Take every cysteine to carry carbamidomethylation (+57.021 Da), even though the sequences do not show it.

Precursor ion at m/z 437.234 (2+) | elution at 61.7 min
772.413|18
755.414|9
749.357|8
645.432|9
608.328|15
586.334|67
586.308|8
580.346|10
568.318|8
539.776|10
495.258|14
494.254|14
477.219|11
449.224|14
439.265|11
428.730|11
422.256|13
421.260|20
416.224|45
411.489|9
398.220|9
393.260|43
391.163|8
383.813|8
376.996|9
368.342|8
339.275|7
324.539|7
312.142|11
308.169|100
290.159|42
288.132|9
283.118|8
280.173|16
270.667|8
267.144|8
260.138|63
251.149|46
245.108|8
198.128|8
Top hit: TWGLHLF - 85%
Molecular formula: C44H60N10O9 | Monoisotopic mass: 872.4545 Da | Matched intensity: 43% | Bond coverage: 3 of 6 | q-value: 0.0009 | From protein: Lactadherin (MFGE8, Q08431) | Location: 254-260 | Species: Homo sapiens | Precursor neutral mass: 872.453 Da
Fragment annotation:
772.413|18 [y6]
755.414|9 [none]
749.357|8 [none]
645.432|9 [none]
608.328|15 [none]
586.334|67 [y5]
586.308|8 [none]
580.346|10 [none]
568.318|8 [none]
539.776|10 [none]
495.258|14 [none]
494.254|14 [WGLH internal]
477.219|11 [none]
449.224|14 [none]
439.265|11 [none]
428.730|11 [none]
422.256|13 [none]
421.260|20 [none]
416.224|45 [y3]
411.489|9 [none]
398.220|9 [y3-H2O]
393.260|43 [none]
391.163|8 [none]
383.813|8 [none]
376.996|9 [none]
368.342|8 [none]
339.275|7 [none]
324.539|7 [none]
312.142|11 [none]
308.169|100 [GLH internal]
290.159|42 [none]
288.132|9 [b2]
283.118|8 [none]
280.173|16 [none]
270.667|8 [none]
267.144|8 [none]
260.138|63 [a2]
251.149|46 [none]
245.108|8 [none]
198.128|8 [none]

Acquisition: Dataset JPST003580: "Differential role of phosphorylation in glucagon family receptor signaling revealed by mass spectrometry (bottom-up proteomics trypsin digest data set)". In terms of species, the sample is from Homo sapiens. Sample conditions: strain: FreeStyle 293-F; material: cells; treatment: glucagon (1-29); dose: 1 µM; time: 10 min. Protein cleavage by trypsin.